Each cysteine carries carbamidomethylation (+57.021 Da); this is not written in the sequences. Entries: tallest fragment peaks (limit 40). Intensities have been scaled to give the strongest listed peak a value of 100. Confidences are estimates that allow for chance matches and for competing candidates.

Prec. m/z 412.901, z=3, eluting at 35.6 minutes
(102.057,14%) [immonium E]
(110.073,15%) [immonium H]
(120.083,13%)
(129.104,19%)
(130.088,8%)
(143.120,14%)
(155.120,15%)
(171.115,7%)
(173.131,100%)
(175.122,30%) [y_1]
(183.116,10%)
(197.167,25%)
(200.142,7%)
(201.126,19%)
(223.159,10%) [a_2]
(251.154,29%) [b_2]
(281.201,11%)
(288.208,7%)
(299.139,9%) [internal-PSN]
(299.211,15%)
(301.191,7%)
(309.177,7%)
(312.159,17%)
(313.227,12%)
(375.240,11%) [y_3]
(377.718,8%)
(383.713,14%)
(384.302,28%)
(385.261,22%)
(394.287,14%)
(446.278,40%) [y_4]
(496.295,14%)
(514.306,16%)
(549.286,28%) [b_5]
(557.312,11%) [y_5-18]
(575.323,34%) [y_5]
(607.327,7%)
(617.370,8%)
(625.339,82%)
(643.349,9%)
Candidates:
1) HLPSNIEATVR, probability 99%
Elemental formula: C53H89N17O17
Share of listed intensity explained: 30%
Backbone bonds with an ion: 6 of 10
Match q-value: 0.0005
Protein match: Chromosome partition protein Smc (smc, A0A7Z8CXQ5)
Residues: 584-594
Neutral mass: 1235.681 Da

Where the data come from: Recorded for this sample: material: bacterial cells; medium: meat simulation medium; time: exponential growth phase. The proteins were cleaved with trypsin. Recorded with HCD fragmentation (instrument: Q Exactive HF-X).